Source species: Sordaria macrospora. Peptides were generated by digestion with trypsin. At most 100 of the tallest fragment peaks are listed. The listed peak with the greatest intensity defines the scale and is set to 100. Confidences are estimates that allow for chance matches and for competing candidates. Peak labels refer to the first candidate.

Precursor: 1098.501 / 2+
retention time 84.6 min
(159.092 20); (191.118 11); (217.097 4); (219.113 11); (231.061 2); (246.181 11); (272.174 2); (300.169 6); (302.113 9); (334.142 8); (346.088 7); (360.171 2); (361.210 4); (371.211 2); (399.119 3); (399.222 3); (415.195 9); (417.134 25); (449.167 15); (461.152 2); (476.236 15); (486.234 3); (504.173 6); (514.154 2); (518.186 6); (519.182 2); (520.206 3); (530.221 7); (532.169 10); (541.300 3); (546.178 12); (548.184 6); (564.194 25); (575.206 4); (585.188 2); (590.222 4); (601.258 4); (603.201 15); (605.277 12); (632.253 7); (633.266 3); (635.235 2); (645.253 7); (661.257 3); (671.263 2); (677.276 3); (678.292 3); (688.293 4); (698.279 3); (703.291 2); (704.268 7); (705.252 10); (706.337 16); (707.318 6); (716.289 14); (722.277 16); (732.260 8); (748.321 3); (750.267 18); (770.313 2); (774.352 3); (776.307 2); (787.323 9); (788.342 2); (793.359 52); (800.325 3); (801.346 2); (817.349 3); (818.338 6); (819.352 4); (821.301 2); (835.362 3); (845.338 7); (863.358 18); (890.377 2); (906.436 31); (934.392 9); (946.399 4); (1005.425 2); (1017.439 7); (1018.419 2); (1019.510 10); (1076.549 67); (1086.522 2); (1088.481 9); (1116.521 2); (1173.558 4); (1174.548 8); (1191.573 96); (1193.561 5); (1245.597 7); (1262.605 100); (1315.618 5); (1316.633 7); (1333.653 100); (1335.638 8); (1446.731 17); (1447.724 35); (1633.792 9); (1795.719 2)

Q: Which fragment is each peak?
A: 159.092 -> immonium W; 191.118 -> a2; 219.113 -> b2; 231.061 -> internal-DD; 246.181 -> y2; 272.174 -> internal-WL-CO; 300.169 -> internal-WL; 302.113 -> internal-DW; 334.142 -> b3; 346.088 -> internal-DDD; 361.210 -> y3; 371.211 -> internal-WLA; 399.222 -> internal-N(deam)GLL; 415.195 -> internal-DWL; 449.167 -> b4; 461.152 -> internal-TEDD; 476.236 -> y4; 486.234 -> internal-DWLA; 530.221 -> internal-DDWL; 532.169 -> internal-DDDW; 546.178 -> b5-H2O; 564.194 -> b5; 605.277 -> y5; 722.277 -> a6; 732.260 -> b6-H2O; 750.267 -> b6; 793.359 -> y7; 835.362 -> a7; 845.338 -> b7-H2O; 863.358 -> b7; 906.436 -> y8; 934.392 -> b8; 1005.425 -> b9; 1019.510 -> y9; 1076.549 -> y10; 1173.558 -> y11-H2O; 1174.548 -> y11-NH3; 1191.573 -> y11; 1245.597 -> y12-NH3; 1262.605 -> y12; 1315.618 -> y13-H2O; 1316.633 -> y13-NH3; 1333.653 -> y13; 1446.731 -> y14

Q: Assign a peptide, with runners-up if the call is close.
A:
* FADDDWLAAN(deam)GLLSTEDDVK 99%

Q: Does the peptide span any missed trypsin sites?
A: Zero.

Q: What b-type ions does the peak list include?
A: b2, b3, b4, b5, b6, b7, b8 and b9.

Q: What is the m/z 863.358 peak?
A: Ion: b7. m/z: 863.358. Corresponds to the first 7 residues (FADDDWL), charge 1+.